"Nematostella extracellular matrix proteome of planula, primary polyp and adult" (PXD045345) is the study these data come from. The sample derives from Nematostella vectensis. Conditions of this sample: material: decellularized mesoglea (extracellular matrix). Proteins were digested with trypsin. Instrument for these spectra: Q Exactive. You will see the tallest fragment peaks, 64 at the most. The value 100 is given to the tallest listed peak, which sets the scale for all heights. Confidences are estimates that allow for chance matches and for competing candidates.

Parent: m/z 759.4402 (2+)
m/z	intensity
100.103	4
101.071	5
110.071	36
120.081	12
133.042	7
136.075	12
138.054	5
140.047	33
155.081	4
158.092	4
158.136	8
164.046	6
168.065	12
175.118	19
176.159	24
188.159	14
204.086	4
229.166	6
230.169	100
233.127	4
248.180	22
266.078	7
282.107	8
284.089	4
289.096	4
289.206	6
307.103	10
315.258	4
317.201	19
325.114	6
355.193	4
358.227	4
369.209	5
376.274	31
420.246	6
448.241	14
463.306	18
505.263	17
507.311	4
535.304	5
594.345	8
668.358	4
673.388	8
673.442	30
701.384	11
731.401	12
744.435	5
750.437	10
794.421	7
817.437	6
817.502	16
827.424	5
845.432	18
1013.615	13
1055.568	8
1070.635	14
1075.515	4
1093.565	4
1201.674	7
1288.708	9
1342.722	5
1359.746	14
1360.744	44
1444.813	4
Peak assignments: y1 +K(+229.16) (376.274), y2 +S (463.306), y4 +PI (673.442), y6 +GS (817.502), y8 +PV (1013.615), y8 2+ (507.311), y9 +G (1070.635), y10 +M (1201.674), b1 +(+229.16)-S (317.201), b2 +M (448.241), b3 +G (505.263), b5 +PV (701.384), b7 +GS (845.432), b9 +PI (1055.568), b7-H2O (827.424), a1 (289.206), a2 (420.246), a5 (673.388), a7 (817.437), precursor-H2O 2+ (750.437), internal-GSPI (355.193), intact tag (230.169)
Plausible peptides: {"(+229.16)-SMGPVGSPISK(+229.16)": 0.99}
PTMs: a TMT 6/10/11-plex tag on the N-terminus and a TMT 6/10/11-plex tag on K11
Elemental formula: C61[13C]8H118N14[15N]2O19S
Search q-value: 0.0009
Neutral mass: 1516.866 Da
Peptide ends: one end was not made by the enzyme
Stretches of unproven order: P4-V5, G6-S7, P8-I9